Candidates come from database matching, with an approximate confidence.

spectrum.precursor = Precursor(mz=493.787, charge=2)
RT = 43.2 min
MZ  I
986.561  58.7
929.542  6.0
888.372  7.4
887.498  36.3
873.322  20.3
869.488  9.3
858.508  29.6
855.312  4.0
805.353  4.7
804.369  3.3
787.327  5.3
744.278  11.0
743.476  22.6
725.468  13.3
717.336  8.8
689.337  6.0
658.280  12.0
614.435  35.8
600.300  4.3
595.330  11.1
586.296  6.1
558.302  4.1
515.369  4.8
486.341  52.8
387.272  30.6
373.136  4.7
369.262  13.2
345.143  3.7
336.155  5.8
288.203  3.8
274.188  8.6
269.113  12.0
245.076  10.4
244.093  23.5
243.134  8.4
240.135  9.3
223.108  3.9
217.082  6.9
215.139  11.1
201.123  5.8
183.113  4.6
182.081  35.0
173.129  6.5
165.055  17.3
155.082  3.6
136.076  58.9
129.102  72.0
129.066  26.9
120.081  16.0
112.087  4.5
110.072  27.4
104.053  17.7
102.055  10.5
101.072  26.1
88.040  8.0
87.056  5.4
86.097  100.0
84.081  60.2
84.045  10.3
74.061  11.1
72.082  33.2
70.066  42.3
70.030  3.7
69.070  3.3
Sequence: GADEKVLRV 99%
Mods: none
Molecular formula: C42H75N13O14
Calculated monoisotopic mass: 985.5556 Da
Bond coverage: 8 of 8
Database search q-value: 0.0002
From protein: Elongator complex protein 2 (ELP2, Q6IA86)
Organism: Homo sapiens
Observed mass: 985.559 Da
Order taken from the database: none
Fragment ions: 274.188 -> y(2) +RV | 387.272 -> y(3) +L | 486.341 -> y(4) +V | 614.435 -> y(5) +K | 743.476 -> y(6) +E | 858.508 -> y(7) +D | 929.542 -> y(8) +A | 129.066 -> b(2) +GA | 244.093 -> b(3) +D | 373.136 -> b(4) +E | 600.300 -> b(6) +KV | 869.488 -> b(8) +LR | 369.262 -> y(3)-H2O | 725.468 -> y(6)-H2O | 101.072 -> a(2) | 345.143 -> a(4) | 986.561 -> precursor | 72.082 -> immonium V | 84.045 -> immonium E-H2O | 84.081 -> immonium K-NH3 | 86.097 -> immonium L/I | 88.040 -> immonium D | 102.055 -> immonium E | 112.087 -> immonium R-NH3

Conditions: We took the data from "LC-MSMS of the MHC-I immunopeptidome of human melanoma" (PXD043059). The biological material was derived from Homo sapiens. The sample: extract: MHC class I immunoprecipitated peptides. These peptides were analyzed without prior protease digestion. Acquisition was done on orbitrap.